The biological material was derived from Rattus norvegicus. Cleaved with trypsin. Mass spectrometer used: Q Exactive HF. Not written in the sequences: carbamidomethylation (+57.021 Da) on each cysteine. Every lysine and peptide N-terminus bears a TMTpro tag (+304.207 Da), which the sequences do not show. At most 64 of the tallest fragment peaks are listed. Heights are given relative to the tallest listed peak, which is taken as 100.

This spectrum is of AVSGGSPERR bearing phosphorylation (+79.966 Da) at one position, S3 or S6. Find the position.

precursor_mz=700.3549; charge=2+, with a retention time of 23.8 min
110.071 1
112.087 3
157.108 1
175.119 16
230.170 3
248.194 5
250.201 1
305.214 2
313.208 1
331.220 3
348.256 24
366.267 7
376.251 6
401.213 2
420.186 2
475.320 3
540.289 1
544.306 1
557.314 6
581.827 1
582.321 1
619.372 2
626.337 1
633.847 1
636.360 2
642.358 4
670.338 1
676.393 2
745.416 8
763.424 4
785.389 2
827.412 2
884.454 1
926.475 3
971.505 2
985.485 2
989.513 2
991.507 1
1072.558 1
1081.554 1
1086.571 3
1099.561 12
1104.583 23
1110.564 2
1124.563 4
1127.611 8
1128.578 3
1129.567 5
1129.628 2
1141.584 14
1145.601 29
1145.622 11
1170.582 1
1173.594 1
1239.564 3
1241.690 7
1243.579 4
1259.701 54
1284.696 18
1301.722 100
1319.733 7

With the modification on S6 there is a fit to b4 at 619.372 and b5 at 676.393; with it on S3 there is not. The peptide is AVSGGS[+79.9663]PERR, with the modification on S6.

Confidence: firm, 99%
Assignments:
| m/z | ion |
|---|---|
| 175.119 | y1 |
| 331.220 | y2 |
| 557.314 | y4 |
| 376.251 | b1 |
| 475.320 | b2 |
| 619.372 | b4 |
| 676.393 | b5 |
| 157.108 | y1-18 |
| 313.208 | y2-18 |
| 540.289 | y4-17 |
| 626.337 | y5-98 |
| 827.412 | y8-98 |
| 926.475 | y9-98 |
| 745.416 | b6-98 |
| 971.505 | b8-98 |
| 1127.611 | b9-98 |
| 348.256 | a1 |
| 112.087 | immonium R-17 |
| 305.214 | tag ion |